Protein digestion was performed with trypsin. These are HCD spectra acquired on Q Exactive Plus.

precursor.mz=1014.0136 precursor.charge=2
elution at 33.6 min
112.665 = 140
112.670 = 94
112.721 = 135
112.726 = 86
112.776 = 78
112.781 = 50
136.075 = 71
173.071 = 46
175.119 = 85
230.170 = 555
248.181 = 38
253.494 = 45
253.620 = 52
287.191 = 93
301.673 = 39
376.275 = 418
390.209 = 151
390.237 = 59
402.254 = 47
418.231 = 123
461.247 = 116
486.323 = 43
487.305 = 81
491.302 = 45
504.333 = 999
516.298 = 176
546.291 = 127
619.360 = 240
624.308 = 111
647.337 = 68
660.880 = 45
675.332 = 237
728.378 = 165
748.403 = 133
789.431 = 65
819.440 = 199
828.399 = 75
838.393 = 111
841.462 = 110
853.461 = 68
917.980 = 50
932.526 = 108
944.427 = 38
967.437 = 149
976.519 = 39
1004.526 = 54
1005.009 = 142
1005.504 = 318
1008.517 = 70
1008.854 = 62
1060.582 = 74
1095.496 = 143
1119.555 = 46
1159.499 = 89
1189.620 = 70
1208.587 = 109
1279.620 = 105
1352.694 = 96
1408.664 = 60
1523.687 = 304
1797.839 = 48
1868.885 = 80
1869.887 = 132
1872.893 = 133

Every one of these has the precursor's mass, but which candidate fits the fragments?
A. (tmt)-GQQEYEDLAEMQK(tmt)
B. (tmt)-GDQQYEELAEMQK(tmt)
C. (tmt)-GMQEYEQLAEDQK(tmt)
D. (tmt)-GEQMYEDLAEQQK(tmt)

It's C: (tmt)-GMQEYEQLAEDQK(tmt). Matched b and y fragment ions: 4 for A, 4 for B, 20 for C and 10 for D.

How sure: 99%
Fragment annotation: {"y1": 376.275, "y2": 504.333, "y3": 619.360, "y4": 748.403, "y5": 819.440, "y6": 932.526, "y7": 1060.582, "y8": 1189.620, "y9": 1352.694, "b1": 287.191, "b2": 418.231, "b3": 546.291, "b4": 675.332, "b5": 838.393, "b6": 967.437, "b7": 1095.496, "b8": 1208.587, "b9": 1279.620, "b10": 1408.664, "b11": 1523.687, "y2-H2O": 486.323, "y2-NH3": 487.305, "a2": 390.237, "a4": 647.337, "precursor-H2O++": 1005.009, "precursor-NH3++": 1005.504, "Y immonium": 136.075, "cleaved tag": 230.170}